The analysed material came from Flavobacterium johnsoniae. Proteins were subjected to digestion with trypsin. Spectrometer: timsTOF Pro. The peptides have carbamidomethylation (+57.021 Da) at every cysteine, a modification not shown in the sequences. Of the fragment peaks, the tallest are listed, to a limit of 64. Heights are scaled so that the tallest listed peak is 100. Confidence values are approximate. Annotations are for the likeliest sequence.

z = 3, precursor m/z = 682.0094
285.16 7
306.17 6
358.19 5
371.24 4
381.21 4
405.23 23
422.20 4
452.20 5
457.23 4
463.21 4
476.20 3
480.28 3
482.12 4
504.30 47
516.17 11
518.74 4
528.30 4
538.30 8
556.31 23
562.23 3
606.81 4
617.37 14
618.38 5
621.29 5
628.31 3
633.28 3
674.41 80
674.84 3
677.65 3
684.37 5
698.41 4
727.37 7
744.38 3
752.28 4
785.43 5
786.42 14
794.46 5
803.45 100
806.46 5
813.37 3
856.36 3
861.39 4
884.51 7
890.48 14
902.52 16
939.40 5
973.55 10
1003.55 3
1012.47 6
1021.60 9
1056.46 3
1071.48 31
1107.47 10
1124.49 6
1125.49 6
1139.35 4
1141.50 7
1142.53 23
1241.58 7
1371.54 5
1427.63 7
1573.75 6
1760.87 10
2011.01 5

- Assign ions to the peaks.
  y2 +MR 306.17, y3 +V 405.23, y4 +V 504.30, y5 +I 617.37, y6 +G 674.41, y7 +E 803.45, y8 +V 902.52, y9 +A 973.55, b3 +VGQ 285.16, b6 +TGI 556.31, b8 +GN 727.37, b11 +NDD 1071.48, b12 +A 1142.53, b13 +V 1241.58, b15 +EG 1427.63, y7-H2O 785.43, y7-NH3 786.42, y8-H2O 884.51, b6-H2O 538.30, b12-H2O 1124.49, b12-NH3 1125.49

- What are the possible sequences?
  VGQTGIGNNDDAVEGIVVMR
Estimated confidence: 99%